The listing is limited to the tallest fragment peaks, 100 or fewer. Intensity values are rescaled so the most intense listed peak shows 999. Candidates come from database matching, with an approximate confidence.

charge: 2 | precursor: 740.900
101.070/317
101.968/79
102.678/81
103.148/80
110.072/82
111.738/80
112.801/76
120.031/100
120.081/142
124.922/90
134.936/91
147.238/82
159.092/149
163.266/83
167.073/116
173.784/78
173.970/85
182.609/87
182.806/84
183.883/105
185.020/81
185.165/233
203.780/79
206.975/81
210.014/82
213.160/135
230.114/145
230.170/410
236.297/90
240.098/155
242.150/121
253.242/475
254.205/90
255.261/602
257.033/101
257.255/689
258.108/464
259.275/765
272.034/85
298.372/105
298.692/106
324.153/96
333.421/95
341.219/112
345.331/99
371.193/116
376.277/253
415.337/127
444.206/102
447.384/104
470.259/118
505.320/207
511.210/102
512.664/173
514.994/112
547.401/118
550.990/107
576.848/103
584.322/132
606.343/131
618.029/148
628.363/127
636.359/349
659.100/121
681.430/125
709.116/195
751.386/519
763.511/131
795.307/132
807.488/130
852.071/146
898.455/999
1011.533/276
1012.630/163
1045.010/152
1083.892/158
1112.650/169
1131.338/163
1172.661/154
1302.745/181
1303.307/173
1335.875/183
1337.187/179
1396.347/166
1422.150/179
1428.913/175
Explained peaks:
| m/z | ion |
|---|---|
| 101.070 | Imm-Q |
| 120.081 | Imm-F |
| 185.165 | a2 |
| 213.160 | b2 |
| 230.170 | intact tag |
| 341.219 | b3 |
| 371.193 | internal-LQE |
| 376.277 | y1 |
| 470.259 | b4 |
| 505.320 | y2 |
| 636.359 | y3 |
| 751.386 | y4 |
| 898.455 | y5 |
| 1011.533 | y6 |
Interpretation: VLQEIFDMEK(tmt), probability 0.99
Formula: C64[13C]4H110N13[15N]O20S
Monoisotopic mass: 1479.7846 Da
Intensity explained: 28%
Protein match: Tektin (MGAL_10B026084, A0A8B6GHQ1)
Protein's organism: Mytilus galloprovincialis
Observed mass: 1479.785 Da
Residues the ladder does not order: V1-L2

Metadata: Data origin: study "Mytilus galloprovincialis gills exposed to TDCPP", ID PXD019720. The origin of the sample is Mytilus galloprovincialis. Sample details: run type: fraction series; material: gills; mixed conditions: control, solvent control (acetone) and TDCPP 10 µg/L at 7 and 28 days; extract: high pH reversed-phase peptide fraction; fraction: fraction 4. Proteolysis: trypsin. Instrument for these spectra: LTQ Orbitrap Elite.